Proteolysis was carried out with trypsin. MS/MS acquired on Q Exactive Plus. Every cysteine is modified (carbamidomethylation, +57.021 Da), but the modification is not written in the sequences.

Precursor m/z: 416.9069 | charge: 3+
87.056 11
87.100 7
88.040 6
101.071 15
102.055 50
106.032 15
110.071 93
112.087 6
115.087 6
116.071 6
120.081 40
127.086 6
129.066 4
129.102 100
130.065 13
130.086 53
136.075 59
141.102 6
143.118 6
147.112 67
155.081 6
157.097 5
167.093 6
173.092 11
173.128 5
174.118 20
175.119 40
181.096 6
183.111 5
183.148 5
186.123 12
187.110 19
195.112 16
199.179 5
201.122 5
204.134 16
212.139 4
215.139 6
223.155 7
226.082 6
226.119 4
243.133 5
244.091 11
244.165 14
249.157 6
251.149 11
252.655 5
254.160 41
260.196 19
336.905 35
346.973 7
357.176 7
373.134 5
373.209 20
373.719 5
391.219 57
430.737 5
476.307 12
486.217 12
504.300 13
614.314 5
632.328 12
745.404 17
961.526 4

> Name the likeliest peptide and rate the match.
{"RPHILENEIK": "near certain"}

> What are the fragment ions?
129.102: y1-H2O, 110.071: imm(H), 147.112: y1, 391.219: b3, 130.086: y1-NH3, 102.055: imm(E), 254.160: b2, 373.209: y6^2+, 187.110: b3-H2O^2+, 260.196: y2, 745.404: y6, 504.300: b4, 632.328: y5, 476.307: a4, 486.217: LENE internal, 87.056: imm(N), 357.176: LEN internal, 112.087: imm(R-NH3), 373.134: ENE internal, 430.737: b7^2+, 614.314: y5-H2O, 252.655: b4^2+, 373.719: b6^2+

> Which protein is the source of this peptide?
Beta-adaptin appendage C-terminal subdomain domain-containing protein (PtAP1/2beta, B7S4C6), residues 318 to 327.

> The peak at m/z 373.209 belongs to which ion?
m/z 373.209 is labelled y6^2+, which refers to the last 6 residues (LENEIK), charge 2+.

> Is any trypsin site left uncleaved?
There are none.

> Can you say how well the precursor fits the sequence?
The calculated m/z is 416.9068, so the error is +0.2 ppm.